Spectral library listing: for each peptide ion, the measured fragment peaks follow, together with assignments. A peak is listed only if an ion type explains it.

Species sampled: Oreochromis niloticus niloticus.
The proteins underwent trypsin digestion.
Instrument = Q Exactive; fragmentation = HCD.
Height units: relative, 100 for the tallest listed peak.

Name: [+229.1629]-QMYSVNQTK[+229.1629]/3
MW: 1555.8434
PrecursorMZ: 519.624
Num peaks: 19
101.072 17 imm. Q
104.053 16 imm. M
136.076 81 imm. Y
230.171 89 intact tag
330.235 9 a(1)
358.229 49 b(1)
376.276 100 y(1)
477.325 57 y(2)
489.270 63 b(2)
588.357 11 y(3)-NH3
605.384 13 y(3)
624.338 10 a(3)
652.334 38 b(3)
702.399 11 y(4)-NH3
711.368 11 a(4)
719.429 12 y(4)
721.356 35 b(4)-H2O
739.367 53 b(4)
838.434 10 b(5)
Certainty: 0.99

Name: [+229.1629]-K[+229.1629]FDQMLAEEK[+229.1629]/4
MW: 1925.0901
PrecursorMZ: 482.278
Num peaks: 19
101.071 8 imm. Q
102.055 20 imm. E
104.053 21 imm. M
120.081 11 imm. F
173.092 6 AE-CO internal
201.087 6 AE internal
230.170 65 intact tag
244.157 7 y(2)-H2O++
376.275 74 y(1)
425.265 100 b(3)++
487.308 16 y(2)-H2O
489.294 87 b(4)++
505.318 60 y(2)
554.815 48 b(5)++
611.356 12 b(6)++
616.350 7 y(3)-H2O
634.361 18 y(3)
646.875 5 b(7)++
705.398 18 y(4)
Certainty: 0.99

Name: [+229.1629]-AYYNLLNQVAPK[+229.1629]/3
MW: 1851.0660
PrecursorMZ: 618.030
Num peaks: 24
101.071 10 imm. Q
136.076 21 imm. Y
200.139 5 NL-CO internal
228.134 9 NL internal
230.170 43 intact tag
237.167 16 y(2)++
243.108 17 NQ internal
273.212 4 a(1)
301.207 10 b(1)
342.176 5 NQV internal
376.275 49 y(1)
464.270 21 b(2)
473.328 100 y(2)
526.355 4 y(3)-H2O
544.365 49 y(3)
627.333 16 b(3)
643.434 11 y(4)
713.381 6 a(4)
741.377 74 b(4)
826.465 12 a(5)
854.460 47 b(5)
885.534 4 y(6)
967.544 14 b(6)
1081.587 7 b(7)
Certainty: 0.99

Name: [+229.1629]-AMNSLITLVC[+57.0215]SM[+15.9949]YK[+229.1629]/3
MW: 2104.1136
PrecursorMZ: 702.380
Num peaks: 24
133.043 24 imm. C(cam)
136.076 18 imm. Y
187.144 19 IT-CO internal
197.128 30 IT-H2O internal
215.139 24 IT internal
230.170 78 intact tag
376.275 98 y(1)
432.248 11 b(2)
539.339 54 y(2)
546.292 22 b(3)
615.312 20 b(4)-H2O
622.376 19 y(3)-CH4SO
633.323 82 b(4)
686.373 12 y(3)
709.408 36 y(4)-CH4SO
718.413 17 a(5)
746.407 100 b(5)
773.407 20 y(4)
859.491 32 b(6)
869.438 52 y(5)-CH4SO
933.436 23 y(5)
942.527 49 b(7)-H2O
960.539 31 b(7)
968.506 18 y(6)-CH4SO
Certainty: 0.99

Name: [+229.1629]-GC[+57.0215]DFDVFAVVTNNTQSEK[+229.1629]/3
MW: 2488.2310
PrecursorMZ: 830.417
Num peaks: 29
101.071 3 imm. Q
120.081 100 imm. F
191.118 3 FA-CO internal
201.123 3 VT internal
216.098 6 TN internal
219.112 4 FA internal
230.170 26 intact tag
330.140 3 TNN internal
376.275 25 y(1)
505.318 11 y(2)
562.249 12 b(3)
592.350 24 y(3)
703.381 5 y(4)-NH3
709.318 3 b(4)
720.409 11 y(4)
821.455 10 y(5)
824.344 47 b(5)
923.412 46 b(6)
935.499 6 y(6)
1032.516 3 y(7)-NH3
1049.541 7 y(7)
1070.480 15 b(7)
1133.563 6 y(8)-NH3
1141.518 22 b(8)
1150.592 10 y(8)
1232.638 3 y(9)-NH3
1240.586 10 b(9)
1249.661 4 y(9)
1339.654 3 b(10)
Certainty: 0.99

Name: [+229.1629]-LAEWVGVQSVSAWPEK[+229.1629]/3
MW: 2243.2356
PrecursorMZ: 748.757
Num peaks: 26
101.071 10 imm. Q
157.098 8 VG internal
159.092 40 imm. W
187.108 5 SV internal
198.088 15 QS-H2O internal
216.098 5 QS internal
228.134 4 VQ internal
230.171 27 intact tag
301.690 12 y(3)++
315.260 4 a(1)
343.255 7 b(1)
376.277 40 y(1)
414.292 5 b(2)
505.320 14 y(2)
543.335 18 b(3)
602.373 100 y(3)
729.415 25 b(4)
788.453 17 y(4)
828.484 25 b(5)
859.489 6 y(5)
885.505 42 b(6)
946.520 12 y(6)
956.580 4 a(7)
984.574 23 b(7)
1112.633 6 b(8)
1181.654 6 b(9)-H2O
Certainty: 0.99